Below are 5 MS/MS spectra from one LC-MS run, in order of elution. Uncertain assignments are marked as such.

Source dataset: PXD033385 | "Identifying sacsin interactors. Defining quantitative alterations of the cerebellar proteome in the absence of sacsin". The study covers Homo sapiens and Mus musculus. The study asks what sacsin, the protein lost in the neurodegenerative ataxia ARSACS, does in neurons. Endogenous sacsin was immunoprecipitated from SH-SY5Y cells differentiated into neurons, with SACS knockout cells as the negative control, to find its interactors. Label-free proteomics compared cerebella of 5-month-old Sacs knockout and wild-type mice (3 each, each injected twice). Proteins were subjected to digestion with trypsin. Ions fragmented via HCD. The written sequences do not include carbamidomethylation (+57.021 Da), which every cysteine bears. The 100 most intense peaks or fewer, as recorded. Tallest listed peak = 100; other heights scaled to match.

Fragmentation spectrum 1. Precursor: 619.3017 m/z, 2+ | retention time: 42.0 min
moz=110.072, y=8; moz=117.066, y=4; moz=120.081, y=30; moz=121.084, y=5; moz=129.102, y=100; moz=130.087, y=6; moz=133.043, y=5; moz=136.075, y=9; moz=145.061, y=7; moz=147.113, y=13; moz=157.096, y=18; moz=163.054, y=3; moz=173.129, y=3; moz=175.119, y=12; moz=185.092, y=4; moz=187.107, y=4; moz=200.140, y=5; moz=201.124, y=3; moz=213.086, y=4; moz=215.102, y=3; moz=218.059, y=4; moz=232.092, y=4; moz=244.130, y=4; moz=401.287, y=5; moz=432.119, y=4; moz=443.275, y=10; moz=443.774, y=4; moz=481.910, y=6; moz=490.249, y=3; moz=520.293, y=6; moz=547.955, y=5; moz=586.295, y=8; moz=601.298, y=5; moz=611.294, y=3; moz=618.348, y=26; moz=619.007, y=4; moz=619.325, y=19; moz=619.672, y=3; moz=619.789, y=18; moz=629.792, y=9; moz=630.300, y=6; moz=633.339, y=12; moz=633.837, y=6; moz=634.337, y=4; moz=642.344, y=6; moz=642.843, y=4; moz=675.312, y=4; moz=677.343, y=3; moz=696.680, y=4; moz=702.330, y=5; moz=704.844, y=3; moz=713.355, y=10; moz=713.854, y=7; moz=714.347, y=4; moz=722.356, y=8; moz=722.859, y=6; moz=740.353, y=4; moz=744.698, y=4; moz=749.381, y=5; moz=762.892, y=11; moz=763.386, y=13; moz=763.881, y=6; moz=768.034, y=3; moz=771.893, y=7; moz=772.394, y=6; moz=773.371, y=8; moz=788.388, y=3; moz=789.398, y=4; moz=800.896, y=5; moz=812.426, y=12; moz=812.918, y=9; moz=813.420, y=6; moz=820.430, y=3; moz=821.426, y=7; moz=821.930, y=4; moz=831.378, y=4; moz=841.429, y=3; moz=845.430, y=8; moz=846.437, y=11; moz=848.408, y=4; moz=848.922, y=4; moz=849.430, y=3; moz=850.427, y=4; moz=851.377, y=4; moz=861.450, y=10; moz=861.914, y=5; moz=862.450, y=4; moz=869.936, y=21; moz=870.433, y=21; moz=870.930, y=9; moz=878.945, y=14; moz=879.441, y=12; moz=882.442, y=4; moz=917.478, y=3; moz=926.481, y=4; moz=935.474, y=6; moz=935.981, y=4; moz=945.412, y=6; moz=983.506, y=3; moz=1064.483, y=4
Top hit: unidentified

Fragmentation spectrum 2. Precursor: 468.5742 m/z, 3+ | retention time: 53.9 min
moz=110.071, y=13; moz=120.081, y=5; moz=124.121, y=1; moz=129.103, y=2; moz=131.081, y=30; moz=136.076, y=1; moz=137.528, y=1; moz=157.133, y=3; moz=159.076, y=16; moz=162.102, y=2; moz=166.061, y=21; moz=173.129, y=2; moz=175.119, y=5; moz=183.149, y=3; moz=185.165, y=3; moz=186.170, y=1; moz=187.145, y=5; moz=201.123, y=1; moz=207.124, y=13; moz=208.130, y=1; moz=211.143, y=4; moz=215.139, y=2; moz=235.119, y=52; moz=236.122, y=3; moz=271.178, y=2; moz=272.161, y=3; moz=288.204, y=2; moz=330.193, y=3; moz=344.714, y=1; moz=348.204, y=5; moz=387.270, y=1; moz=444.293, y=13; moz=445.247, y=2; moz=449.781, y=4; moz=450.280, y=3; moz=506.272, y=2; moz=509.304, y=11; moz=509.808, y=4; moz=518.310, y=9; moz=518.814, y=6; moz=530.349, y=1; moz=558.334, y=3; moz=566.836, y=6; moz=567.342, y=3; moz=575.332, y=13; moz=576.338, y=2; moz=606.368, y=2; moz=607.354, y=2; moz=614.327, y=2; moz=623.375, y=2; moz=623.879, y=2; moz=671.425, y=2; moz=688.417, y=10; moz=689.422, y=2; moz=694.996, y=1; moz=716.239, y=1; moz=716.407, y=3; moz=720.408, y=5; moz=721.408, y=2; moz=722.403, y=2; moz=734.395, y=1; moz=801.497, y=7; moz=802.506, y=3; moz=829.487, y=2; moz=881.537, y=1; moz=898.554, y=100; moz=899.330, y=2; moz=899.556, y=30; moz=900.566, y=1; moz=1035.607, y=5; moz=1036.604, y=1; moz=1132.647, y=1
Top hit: no confident match
A peptide near this m/z would explain some peaks: SAIPHPLIMGVIR, 3+, precursor 468.61. Ions: b2 159.076, y1 175.119, b3 272.161, y2 288.204, y3 387.270, y4 444.293, b5 506.272, y5 575.332, y6 688.417, b7 716.407, y7 801.497, b8 829.487, y8 898.554, y9 1035.607

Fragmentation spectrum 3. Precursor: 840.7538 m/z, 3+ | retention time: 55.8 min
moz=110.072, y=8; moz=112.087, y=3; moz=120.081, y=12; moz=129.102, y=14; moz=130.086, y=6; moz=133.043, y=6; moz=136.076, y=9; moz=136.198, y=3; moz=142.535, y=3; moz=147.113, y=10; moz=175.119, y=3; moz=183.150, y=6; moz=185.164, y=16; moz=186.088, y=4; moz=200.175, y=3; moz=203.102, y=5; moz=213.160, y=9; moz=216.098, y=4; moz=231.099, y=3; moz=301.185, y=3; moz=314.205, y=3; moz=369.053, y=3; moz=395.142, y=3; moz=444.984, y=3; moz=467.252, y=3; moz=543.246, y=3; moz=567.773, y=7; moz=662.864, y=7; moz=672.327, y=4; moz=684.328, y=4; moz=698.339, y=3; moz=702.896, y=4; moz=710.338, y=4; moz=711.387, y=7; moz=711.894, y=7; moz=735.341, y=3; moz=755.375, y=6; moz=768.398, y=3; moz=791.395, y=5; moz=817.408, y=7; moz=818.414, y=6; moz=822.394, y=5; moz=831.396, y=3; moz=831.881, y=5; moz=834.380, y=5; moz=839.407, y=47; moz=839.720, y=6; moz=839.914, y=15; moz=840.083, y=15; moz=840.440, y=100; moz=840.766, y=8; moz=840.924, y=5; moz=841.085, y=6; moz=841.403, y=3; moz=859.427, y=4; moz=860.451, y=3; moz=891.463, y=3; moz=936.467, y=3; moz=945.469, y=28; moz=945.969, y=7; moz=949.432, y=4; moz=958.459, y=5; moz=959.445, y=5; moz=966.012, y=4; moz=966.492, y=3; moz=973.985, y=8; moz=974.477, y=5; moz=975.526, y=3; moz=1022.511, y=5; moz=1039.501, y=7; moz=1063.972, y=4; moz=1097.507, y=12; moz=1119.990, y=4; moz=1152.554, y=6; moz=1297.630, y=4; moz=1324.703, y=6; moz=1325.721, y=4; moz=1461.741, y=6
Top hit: VLTEMGPPYATQQELASFHSVSK
P(correct): 0.90
Competing matches: n/a
Modifications: none
Formula: C112H174N28O36S
Theoretical neutral mass: 2519.2366 Da
Mass error: +1.2 ppm
Assignments:
immonium H: 110.072
immonium F: 120.081
y1-H2O: 129.102
y1-NH3: 130.086
immonium Y: 136.076
y1: 147.113
a2: 185.164
b2: 213.160
b3: 314.205
y12-NH3++: 672.327
y7: 791.395
y17-H2O++: 936.467
y17++: 945.469
y17++ isotope: 945.969
y18++: 973.985
y9: 975.526
y19++: 1039.501
y13: 1461.741

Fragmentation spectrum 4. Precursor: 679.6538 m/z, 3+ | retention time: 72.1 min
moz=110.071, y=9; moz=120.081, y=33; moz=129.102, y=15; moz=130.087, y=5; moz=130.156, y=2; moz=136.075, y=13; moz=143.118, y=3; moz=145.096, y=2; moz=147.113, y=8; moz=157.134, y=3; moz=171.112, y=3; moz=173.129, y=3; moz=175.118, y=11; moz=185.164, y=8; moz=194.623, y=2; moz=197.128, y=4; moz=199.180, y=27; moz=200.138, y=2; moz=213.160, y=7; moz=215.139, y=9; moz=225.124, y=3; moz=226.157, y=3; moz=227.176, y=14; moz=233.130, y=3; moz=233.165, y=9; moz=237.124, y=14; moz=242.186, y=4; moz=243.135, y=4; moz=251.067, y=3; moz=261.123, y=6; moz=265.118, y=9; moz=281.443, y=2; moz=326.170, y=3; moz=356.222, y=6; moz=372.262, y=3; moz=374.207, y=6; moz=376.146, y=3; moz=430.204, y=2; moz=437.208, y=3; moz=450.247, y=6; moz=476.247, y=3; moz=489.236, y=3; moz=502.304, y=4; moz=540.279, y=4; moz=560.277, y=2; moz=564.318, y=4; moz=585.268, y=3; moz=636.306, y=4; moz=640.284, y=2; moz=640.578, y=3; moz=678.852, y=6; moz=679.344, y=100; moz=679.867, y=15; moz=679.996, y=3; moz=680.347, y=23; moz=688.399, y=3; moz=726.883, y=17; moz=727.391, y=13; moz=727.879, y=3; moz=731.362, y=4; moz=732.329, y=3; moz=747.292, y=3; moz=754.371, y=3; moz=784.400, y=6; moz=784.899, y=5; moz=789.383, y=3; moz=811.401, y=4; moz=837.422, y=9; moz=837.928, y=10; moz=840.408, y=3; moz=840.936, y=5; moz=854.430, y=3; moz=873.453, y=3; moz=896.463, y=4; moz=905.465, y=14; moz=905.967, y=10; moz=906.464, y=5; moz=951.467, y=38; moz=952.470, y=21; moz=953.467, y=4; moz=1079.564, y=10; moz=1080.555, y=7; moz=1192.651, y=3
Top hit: unidentified

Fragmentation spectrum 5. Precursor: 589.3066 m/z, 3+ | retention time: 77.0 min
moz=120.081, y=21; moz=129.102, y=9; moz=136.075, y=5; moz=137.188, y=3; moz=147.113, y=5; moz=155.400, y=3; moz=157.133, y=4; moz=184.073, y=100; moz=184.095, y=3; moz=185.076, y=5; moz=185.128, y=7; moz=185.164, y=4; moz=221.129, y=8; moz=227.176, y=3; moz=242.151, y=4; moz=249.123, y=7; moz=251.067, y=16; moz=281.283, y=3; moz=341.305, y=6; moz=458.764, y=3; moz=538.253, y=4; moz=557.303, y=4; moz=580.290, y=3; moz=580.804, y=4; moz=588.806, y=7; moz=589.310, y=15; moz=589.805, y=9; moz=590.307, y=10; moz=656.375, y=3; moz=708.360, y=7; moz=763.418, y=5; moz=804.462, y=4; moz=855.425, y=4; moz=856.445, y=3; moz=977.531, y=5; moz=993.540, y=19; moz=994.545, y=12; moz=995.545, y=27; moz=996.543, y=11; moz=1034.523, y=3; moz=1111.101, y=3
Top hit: no peptide assigned